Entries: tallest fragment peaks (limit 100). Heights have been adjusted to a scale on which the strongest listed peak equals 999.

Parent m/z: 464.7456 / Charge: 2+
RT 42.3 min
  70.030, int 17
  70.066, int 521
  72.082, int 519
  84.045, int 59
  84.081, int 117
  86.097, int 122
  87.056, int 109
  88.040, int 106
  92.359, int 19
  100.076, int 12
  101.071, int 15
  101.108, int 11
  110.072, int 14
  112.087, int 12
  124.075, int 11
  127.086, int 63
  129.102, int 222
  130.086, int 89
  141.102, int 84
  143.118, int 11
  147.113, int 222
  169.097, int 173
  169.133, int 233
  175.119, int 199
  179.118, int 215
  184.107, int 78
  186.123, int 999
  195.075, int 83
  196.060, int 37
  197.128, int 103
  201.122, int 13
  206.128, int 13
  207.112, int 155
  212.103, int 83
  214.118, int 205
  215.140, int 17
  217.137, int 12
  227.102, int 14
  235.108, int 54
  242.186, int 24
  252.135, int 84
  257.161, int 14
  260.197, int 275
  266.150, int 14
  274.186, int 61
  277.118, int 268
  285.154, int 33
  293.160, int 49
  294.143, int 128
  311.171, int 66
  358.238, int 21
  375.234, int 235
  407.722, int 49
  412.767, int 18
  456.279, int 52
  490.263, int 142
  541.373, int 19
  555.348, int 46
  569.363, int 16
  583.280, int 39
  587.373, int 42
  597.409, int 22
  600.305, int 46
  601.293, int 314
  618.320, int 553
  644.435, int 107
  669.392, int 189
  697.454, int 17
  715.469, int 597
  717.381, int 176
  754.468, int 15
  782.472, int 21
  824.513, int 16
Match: NPVQDTVR
Reliability: very strong
Modified residues: none; Elemental formula: C38H65N13O14; Monoisotopic mass: 927.4774 Da; Precursor mass error: -0.8 ppm; Intensity explained: 41%; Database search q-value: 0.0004; Protein's organism: Glycine max; Observed mass: 927.477 Da
Fragment assignments: imm P 70.066, imm V 72.082, imm Q-NH3 84.045, a1 87.056, imm D 88.040, imm Q 101.071, imm R-NH3 112.087, y1 175.119, a2 184.107, b2-NH3 195.075, b2 212.103, y2-NH3 257.161, y2 274.186, b3-H2O 293.160, b3-NH3 294.143, b3 311.171, y3 375.234, y7^2+ 407.722, y4 490.263, y5-H2O 600.305, y5-NH3 601.293, y5 618.320, y6 717.381

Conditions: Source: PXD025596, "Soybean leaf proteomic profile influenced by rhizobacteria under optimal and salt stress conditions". Derived from Glycine max. Recorded for this sample: material: leaf; setting: growth chamber, vermiculite; time: 28 days after planting. Cleavage enzyme: trypsin. MS used: Q Exactive HF.